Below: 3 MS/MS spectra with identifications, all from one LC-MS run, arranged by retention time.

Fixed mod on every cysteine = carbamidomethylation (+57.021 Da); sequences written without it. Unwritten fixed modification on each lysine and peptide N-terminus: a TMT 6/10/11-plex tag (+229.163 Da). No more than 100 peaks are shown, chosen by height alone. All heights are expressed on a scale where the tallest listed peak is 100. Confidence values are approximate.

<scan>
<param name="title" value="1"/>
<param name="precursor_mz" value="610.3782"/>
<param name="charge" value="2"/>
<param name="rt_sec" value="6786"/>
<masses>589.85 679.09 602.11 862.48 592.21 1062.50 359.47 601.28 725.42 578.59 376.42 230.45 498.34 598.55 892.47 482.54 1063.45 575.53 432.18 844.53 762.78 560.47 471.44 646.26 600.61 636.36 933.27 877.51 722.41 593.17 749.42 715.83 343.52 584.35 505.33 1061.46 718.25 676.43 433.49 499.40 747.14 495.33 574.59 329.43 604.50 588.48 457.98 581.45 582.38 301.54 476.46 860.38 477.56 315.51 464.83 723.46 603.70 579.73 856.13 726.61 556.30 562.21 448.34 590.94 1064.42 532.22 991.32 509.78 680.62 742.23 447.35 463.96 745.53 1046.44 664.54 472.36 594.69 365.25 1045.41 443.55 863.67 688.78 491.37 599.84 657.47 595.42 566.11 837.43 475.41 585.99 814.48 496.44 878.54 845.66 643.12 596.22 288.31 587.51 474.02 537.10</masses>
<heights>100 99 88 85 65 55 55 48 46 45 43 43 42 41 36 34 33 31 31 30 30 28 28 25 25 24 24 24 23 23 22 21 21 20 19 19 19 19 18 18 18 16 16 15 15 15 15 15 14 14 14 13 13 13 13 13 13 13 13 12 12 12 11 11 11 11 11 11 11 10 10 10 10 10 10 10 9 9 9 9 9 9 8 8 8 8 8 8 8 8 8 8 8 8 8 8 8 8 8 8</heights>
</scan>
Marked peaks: [(376.42, "y1 +K"), (505.33, "y2 +E"), (636.36, "y3 +M"), (749.42, "y4 +L"), (862.48, "y5 +L"), (432.18, "y5^2"), (471.44, "b3 +AGL"), (584.35, "b4 +L"), (844.53, "b6 +ME"), (601.28, "p-H2O^2"), (472.36, "b3+i"), (845.66, "b6+i"), (863.67, "y5+i")]
Sequence: AGLLMEK
Certainty: 0.95

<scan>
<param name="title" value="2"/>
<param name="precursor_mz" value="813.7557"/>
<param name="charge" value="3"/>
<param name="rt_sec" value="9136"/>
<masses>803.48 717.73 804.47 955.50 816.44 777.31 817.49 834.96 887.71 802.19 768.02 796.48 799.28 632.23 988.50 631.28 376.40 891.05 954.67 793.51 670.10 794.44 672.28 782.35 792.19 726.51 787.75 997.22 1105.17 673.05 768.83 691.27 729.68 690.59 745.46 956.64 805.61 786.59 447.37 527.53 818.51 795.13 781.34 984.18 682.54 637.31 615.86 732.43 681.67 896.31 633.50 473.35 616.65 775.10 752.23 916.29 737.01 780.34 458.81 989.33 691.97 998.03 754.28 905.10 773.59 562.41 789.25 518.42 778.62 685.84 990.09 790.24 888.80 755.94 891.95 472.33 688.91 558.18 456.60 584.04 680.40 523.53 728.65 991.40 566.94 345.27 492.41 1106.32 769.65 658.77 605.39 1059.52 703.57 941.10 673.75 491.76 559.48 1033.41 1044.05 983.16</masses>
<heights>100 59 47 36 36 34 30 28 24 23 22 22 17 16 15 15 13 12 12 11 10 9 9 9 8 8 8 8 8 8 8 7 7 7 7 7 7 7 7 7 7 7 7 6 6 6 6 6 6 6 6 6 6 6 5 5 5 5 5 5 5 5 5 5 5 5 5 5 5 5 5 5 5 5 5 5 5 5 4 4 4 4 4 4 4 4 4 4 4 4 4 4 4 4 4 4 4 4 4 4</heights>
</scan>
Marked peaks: [(345.27, "y3 +IGR"), (473.35, "y4 +Q"), (816.44, "y7 +PFV"), (887.71, "y8 +A"), (988.50, "y9 +T"), (1059.52, "y10 +A"), (777.31, "b13^2"), (631.28, "b10-H2O^2"), (717.73, "b12-H2O^2"), (768.02, "b13-H2O^2"), (799.28, "b6-H2O or y7-NH3"), (888.80, "y8+i"), (989.33, "y9+i")]
Sequence: NPSAM(ox)AVESFTATAPFVQIGR
Certainty: 0.90

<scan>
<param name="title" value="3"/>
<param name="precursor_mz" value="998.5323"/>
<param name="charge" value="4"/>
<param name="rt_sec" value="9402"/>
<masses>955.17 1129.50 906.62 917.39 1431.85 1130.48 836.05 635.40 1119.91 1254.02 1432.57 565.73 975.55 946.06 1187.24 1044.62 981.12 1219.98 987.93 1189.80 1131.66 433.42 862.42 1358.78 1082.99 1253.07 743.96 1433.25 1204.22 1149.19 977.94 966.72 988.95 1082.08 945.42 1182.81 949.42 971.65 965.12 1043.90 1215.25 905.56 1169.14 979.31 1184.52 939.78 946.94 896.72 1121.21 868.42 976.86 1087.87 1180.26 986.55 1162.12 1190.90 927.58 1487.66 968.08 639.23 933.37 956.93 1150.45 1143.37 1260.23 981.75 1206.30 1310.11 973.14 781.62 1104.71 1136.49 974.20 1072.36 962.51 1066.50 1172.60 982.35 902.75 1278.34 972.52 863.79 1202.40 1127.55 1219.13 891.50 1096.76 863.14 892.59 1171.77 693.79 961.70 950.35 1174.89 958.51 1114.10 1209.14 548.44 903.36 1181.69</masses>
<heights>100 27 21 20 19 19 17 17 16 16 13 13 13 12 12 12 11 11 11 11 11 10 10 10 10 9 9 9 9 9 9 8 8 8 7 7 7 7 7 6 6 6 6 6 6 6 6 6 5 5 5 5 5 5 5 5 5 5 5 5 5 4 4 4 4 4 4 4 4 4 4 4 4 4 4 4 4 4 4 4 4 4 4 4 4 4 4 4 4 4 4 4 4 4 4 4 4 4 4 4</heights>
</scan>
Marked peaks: [(433.42, "y2 +GK"), (548.44, "y3 +D"), (635.40, "y4 +S"), (862.42, "y6 +NL"), (975.55, "y7 +I"), (1129.50, "y9 +PG"), (743.96, "y12^2 +PLF"), (917.39, "b12^2"), (1171.77, "b17^2"), (1253.07, "b18^2 +Y"), (836.05, "b18^3"), (1431.85, "b21^2 +PLF"), (1119.91, "b26^3"), (1130.48, "y9+i")]
Sequence: SPVFLYEDHTGKPGPEEYPLFPGINLSDGK
Certainty: 0.99

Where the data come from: In terms of species, the sample is from Mus musculus. The study looks for cell-surface interaction partners of the glycan binding protein galectin-1 in mouse myoblasts, since these interactions influence myogenic differentiation. A proximity labeling (APEX) galectin-1 construct biotinylated nearby proteins, which were enriched on streptavidin and quantified by TMT-multiplexed LC-MS/MS. Experimental condition: strain: C2C12; material: myoblast cells; treatment: APEX-galectin-1 proximity labeling; extract: streptavidin enrichment of biotinylated proteins. Digestion of the proteins employed trypsin. Setup: Orbitrap Fusion, CID. MS2 resolution: low (0.5 m/z tolerance).